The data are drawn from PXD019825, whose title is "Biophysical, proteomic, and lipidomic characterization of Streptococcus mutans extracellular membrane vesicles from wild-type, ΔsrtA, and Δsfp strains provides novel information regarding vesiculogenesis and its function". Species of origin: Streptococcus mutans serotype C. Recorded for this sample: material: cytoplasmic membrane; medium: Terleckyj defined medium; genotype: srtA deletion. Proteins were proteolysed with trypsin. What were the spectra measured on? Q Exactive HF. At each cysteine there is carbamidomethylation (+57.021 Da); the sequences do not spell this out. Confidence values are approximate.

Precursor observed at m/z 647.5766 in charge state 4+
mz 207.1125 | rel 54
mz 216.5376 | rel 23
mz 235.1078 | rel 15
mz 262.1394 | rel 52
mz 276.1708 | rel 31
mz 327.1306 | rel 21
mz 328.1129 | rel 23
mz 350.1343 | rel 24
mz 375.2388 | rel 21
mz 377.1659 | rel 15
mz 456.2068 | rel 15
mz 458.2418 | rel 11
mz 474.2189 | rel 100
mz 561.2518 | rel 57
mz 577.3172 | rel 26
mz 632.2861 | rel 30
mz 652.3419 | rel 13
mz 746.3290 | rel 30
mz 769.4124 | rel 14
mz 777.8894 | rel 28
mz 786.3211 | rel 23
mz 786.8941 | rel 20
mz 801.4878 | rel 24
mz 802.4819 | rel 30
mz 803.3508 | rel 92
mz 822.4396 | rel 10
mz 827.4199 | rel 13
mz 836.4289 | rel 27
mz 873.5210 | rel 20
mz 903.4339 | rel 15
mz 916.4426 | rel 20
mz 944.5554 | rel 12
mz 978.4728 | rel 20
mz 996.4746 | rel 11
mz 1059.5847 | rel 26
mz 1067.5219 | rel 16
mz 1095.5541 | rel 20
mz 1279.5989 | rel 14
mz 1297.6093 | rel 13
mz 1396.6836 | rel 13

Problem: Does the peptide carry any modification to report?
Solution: Nope.

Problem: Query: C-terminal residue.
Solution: That is lysine (K).

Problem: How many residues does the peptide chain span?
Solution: Residues: 24.

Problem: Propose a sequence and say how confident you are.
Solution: FKVMAPNDPDRTVTVIGNASPDDK (0.99)

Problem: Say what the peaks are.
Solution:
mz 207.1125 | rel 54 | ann ?
mz 216.5376 | rel 23 | ann ?
mz 235.1078 | rel 15 | ann ?
mz 262.1394 | rel 52 | ann y2
mz 276.1708 | rel 31 | ann b2
mz 327.1306 | rel 21 | ann PND internal
mz 328.1129 | rel 23 | ann DPD internal
mz 350.1343 | rel 24 | ann ?
mz 375.2388 | rel 21 | ann b3
mz 377.1659 | rel 15 | ann y3
mz 456.2068 | rel 15 | ann y4-H2O
mz 458.2418 | rel 11 | ann ?
mz 474.2189 | rel 100 | ann y4
mz 561.2518 | rel 57 | ann y5
mz 577.3172 | rel 26 | ann b5
mz 632.2861 | rel 30 | ann y6
mz 652.3419 | rel 13 | ann ?
mz 746.3290 | rel 30 | ann y7
mz 769.4124 | rel 14 | ann ?
mz 777.8894 | rel 28 | ann b14-H2O^2
mz 786.3211 | rel 23 | ann y8-NH3
mz 786.8941 | rel 20 | ann b14^2
mz 801.4878 | rel 24 | ann ?
mz 802.4819 | rel 30 | ann ?
mz 803.3508 | rel 92 | ann y8
mz 822.4396 | rel 10 | ann ?
mz 827.4199 | rel 13 | ann b15-H2O^2
mz 836.4289 | rel 27 | ann b15^2
mz 873.5210 | rel 20 | ann ?
mz 903.4339 | rel 15 | ann b8
mz 916.4426 | rel 20 | ann y9
mz 944.5554 | rel 12 | ann ?
mz 978.4728 | rel 20 | ann ?
mz 996.4746 | rel 11 | ann ?
mz 1059.5847 | rel 26 | ann ?
mz 1067.5219 | rel 16 | ann ?
mz 1095.5541 | rel 20 | ann ?
mz 1279.5989 | rel 14 | ann ?
mz 1297.6093 | rel 13 | ann ?
mz 1396.6836 | rel 13 | ann ?

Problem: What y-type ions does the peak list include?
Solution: y2, y3, y4, y5, y6, y7, y8 and y9.

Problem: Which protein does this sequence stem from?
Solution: DNA-directed RNA polymerase subunit beta (rpoB, Q8DS46), residues 353 to 376.

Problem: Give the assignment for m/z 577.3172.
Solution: The ion observed at m/z 577.3172 is b5. It represents the first 5 residues (FKVMA), charge 1+.

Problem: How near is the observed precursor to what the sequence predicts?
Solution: The calculated m/z equals 647.5760; accordingly, the error equals +1.0 ppm.